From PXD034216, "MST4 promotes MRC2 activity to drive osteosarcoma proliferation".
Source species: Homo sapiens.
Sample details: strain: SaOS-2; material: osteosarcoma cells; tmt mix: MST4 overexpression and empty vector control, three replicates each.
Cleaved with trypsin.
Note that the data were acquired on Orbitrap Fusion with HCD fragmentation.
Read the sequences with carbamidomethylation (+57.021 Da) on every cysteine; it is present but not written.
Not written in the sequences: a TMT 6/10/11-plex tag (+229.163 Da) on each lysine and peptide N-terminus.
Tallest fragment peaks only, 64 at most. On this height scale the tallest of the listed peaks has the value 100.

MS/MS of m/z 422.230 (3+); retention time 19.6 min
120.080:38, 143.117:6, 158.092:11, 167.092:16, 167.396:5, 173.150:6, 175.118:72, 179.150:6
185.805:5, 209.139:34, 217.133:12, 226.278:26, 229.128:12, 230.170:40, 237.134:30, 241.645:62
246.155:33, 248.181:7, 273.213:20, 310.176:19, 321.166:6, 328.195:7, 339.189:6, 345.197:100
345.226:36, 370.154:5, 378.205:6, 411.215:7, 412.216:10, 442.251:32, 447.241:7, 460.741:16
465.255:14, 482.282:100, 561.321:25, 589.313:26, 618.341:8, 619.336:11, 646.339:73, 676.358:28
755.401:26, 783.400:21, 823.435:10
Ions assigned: 175.118 y1+; 246.155 y2+; 345.226 y3+; 482.282 y4+; 241.645 y4++; 619.336 y5+; 310.176 y5++; 676.358 y6+; 823.435 y7+; 412.216 y7++; 345.197 b1+; 442.251 b2+; 589.313 b3+; 646.339 b4+; 783.400 b5+; 460.741 b6++; 158.092 y1-NH3+; 229.128 y2-NH3+; 328.195 y3-NH3+; 465.255 y4-NH3+; 561.321 a3+; 618.341 a4+; 755.401 a5+; 209.139 int HV-CO; 237.134 int HV; 120.080 Imm-F; 230.170 tag ion
Best match: DPFGHHVAR - 0.99
Modifications: only the fixed ones
Calculated mass: 1263.6675 Da
Matched intensity: 86%
Protein's organism: Homo sapiens
Observed mass: 1263.668 Da